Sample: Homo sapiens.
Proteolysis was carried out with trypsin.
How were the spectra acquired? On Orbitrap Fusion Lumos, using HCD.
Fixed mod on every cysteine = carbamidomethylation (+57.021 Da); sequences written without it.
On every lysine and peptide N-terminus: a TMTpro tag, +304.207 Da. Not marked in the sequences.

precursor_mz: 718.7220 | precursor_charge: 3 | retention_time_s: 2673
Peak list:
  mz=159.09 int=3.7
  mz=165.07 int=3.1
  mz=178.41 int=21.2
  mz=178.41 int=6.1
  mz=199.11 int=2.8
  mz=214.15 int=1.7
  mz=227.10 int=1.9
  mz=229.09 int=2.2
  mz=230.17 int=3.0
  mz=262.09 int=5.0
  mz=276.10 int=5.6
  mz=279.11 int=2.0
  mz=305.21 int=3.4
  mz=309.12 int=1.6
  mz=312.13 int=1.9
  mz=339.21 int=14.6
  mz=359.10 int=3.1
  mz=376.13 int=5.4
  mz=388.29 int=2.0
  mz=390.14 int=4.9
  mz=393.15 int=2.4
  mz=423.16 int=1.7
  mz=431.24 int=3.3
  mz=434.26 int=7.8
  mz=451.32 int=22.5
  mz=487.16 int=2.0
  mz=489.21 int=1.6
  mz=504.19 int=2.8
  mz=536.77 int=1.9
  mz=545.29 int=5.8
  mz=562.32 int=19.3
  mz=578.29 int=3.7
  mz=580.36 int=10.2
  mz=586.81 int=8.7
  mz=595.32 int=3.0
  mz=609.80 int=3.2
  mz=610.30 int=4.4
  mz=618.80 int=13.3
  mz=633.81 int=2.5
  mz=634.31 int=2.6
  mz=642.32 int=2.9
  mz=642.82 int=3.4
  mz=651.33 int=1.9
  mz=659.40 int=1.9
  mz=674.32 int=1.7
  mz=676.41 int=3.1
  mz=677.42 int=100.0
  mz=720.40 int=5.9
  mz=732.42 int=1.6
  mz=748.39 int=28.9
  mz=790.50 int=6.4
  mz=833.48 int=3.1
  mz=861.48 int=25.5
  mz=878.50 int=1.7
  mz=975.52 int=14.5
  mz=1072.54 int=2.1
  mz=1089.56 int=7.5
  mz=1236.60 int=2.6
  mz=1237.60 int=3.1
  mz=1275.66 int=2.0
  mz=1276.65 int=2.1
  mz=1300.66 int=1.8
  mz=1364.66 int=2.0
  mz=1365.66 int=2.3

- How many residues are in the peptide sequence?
  12 residues in total.

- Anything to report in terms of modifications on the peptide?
  Yes, it bears oxidation on M7.

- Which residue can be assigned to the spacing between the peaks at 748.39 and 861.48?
  The match is leucine or isoleucine (L/I): gap 113.09, residue mass 113.08.

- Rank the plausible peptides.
  EQWLNNM[Oxidation]QIPEK
Reliability: 99%

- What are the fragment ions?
  y3 at 677.42, b3 at 748.39, b4 at 861.48, y1 at 451.32, b2 at 562.32, y3++ at 339.21, b5 at 975.52, y2 at 580.36, b1 at 434.26, b6 at 1089.56, y4 at 790.50, a3 at 720.40, b2-NH3 at 545.29, internal-M[Oxidation]Q at 276.10, internal-NNM[Oxidation] at 376.13, internal-NM[Oxidation] at 262.09, internal-NM[Oxidation]Q at 390.14, immonium W at 159.09, cleaved tag at 305.21, b7 isotope at 1237.60, a4 at 833.48, internal-PE-CO at 199.11, internal-NNM[Oxidation]Q at 504.19, b7 at 1236.60, b8 isotope at 1365.66, internal-NN at 229.09, b6-NH3 at 1072.54, y8-NH3 at 1276.65, b8 at 1364.66, y3-H2O at 659.40, internal-PE at 227.10, b8-CH4SO at 1300.66, internal-LNNM[Oxidation] at 489.21

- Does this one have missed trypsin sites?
  No missed cleavages.